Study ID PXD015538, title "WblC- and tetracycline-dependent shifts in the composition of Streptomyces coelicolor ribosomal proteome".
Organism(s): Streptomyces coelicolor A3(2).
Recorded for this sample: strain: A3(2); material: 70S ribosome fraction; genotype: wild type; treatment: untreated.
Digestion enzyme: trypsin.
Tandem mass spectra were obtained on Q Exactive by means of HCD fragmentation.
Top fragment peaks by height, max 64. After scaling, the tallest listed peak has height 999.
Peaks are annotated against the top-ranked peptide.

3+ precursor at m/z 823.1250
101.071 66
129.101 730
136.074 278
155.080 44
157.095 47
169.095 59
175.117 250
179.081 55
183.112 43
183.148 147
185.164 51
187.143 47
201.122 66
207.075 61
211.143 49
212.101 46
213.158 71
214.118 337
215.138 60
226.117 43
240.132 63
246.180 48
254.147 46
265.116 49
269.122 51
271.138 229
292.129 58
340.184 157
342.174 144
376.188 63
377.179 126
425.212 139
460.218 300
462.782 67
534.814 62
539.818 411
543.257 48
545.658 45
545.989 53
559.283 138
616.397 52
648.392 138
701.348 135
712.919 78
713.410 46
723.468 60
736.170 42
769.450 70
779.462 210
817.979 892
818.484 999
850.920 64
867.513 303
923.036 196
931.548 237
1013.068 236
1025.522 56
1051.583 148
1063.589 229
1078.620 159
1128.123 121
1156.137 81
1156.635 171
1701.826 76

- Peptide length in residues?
  Its length is 23 residues.

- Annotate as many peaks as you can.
  101.071 = imm. Q; 129.101 = a1; 136.074 = imm. Y; 155.080 = int(PG); 157.095 = b1; 175.117 = y1; 183.148 = int(PI-CO); 187.143 = int(TL-CO); 211.143 = int(PI); 214.118 = b2; 215.138 = int(TL); 265.116 = int(TY); 271.138 = b3; 340.184 = int(PIE); 342.174 = b4; 425.212 = b5-H2O; 534.814 = y10++; 648.392 = y12++; 712.919 = y13++; 769.450 = y14++; 817.979 = y15++; 818.484 = y15++ M+1; 867.513 = y16++; 923.036 = y17-NH3++; 931.548 = y17++; 1013.068 = y18++; 1025.522 = b10-H2O; 1051.583 = y10-NH3; 1063.589 = y19++; 1156.137 = y22++; 1156.635 = y22++ M+1

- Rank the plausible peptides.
  [+57.0215]-VGGATYQVPIEVKPGRANTLALR
Confidence: fairly high

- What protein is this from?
  Small ribosomal subunit protein uS7 (rspG, Q9L0K4), residues 80 to 102.

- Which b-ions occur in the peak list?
  b1, b2, b3 and b4.

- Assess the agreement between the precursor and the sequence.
  Calc. m/z 823.1308, error -7.1 ppm.